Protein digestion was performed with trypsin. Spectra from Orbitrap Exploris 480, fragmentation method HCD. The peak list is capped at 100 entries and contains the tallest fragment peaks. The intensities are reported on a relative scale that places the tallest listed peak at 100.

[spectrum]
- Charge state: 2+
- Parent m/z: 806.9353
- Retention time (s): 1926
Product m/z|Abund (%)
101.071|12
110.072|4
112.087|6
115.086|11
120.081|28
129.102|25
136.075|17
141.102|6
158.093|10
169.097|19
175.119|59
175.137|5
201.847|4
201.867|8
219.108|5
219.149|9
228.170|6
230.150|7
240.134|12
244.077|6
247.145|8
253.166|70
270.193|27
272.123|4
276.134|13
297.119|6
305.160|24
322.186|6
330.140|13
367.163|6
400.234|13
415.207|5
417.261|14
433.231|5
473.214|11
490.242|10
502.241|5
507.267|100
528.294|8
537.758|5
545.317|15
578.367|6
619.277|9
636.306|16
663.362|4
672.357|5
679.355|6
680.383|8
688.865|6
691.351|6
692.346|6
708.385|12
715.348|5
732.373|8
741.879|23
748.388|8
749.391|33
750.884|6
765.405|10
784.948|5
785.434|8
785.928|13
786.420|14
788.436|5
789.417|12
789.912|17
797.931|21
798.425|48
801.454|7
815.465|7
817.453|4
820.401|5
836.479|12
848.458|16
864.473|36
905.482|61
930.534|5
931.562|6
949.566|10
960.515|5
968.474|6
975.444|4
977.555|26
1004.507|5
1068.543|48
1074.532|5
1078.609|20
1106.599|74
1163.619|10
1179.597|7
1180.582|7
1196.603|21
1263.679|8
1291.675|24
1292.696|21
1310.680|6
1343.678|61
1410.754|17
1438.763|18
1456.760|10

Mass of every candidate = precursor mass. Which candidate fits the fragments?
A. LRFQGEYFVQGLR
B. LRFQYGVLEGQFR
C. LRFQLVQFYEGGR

B. b and y ions with a match: 8 for A, 21 for B and 8 for C.

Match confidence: 99%
Peak annotations:
* 175.119 = y_1
* 322.186 = y_2
* 507.267 = y_4
* 636.306 = y_5
* 749.391 = y_6
* 848.458 = y_7
* 905.482 = y_8
* 1068.543 = y_9
* 1196.603 = y_10
* 1343.678 = y_11
* 270.193 = b_2
* 417.261 = b_3
* 545.317 = b_4
* 708.385 = b_5
* 765.405 = b_6
* 864.473 = b_7
* 977.555 = b_8
* 1106.599 = b_9
* 1163.619 = b_10
* 1291.675 = b_11
* 1438.763 = b_12
* 158.093 = y_1-NH3
* 305.160 = y_2-NH3
* 490.242 = y_4-NH3
* 619.277 = y_5-NH3
* 732.373 = y_6-NH3
* 741.879 = y_12-NH3²⁺
* 253.166 = b_2-NH3
* 400.234 = b_3-NH3
* 528.294 = b_4-NH3
* 691.351 = b_5-NH3
* 748.388 = b_6-NH3
* 960.515 = b_8-NH3
* 680.383 = a_5
* 836.479 = a_7
* 949.566 = a_8
* 1078.609 = a_9
* 1263.679 = a_11
* 1410.754 = a_12
* 797.931 = precursor-H2O²⁺
* 798.425 = precursor-NH3²⁺
* 276.134 = FQ internal
* 101.071 = Q immonium
* 112.087 = R-NH3 immonium
* 120.081 = F immonium
* 136.075 = Y immonium